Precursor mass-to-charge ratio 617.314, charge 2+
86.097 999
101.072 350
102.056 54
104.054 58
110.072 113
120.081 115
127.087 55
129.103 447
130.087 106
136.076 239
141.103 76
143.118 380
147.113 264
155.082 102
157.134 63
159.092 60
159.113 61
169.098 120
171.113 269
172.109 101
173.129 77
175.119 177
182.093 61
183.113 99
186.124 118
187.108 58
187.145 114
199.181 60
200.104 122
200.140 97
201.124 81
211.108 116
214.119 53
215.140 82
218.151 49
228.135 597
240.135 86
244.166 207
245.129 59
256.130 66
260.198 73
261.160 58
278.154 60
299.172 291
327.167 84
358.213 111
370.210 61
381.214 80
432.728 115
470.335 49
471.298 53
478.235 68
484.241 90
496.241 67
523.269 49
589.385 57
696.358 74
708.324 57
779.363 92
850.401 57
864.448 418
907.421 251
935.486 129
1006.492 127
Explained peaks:
ion	m/z
y1	147.113
y2	278.154
y4	478.235
y6	708.324
y7	779.363
y8	850.401
y9	907.421
y10	1006.492
b2	228.135
y1-H2O	129.103
y1-NH3	130.087
b2-NH3	211.108
a2	200.140
internal GAA	200.104
internal VGAA	299.172
L/I immonium	86.097
E immonium	102.056
M immonium	104.054
Matches:
- INVGAATEAEMK, 99%
Modified residues: none; Elemental formula: C51H88N14O19S; Theoretical neutral mass: 1232.6071 Da; Intensity explained: 43%; Bond coverage: 8 of 11; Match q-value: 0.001; Measured neutral mass: 1232.613 Da; Stretches of unproven order: I1-N2, T7-E8, A9-E10

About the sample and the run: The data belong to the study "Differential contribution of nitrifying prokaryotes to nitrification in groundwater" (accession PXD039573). Groundwater filtered on 0.2 µm filters; phenol-chloroform protein extraction, SDS-PAGE, in-gel trypsin digestion; nanoLC-MS/MS on Q Exactive HF with TriVersa NanoMate chip coupling; search against metagenome-assembled genome proteins. Conditions of this sample: material: groundwater filter biomass (0.2 µm); setting: karstic carbonate rock aquifer groundwater; extract: phenol-chloroform protein extract, in-gel tryptic digest. Digest: trypsin. Fragmentation by HCD; spectra measured on Q Exactive HF.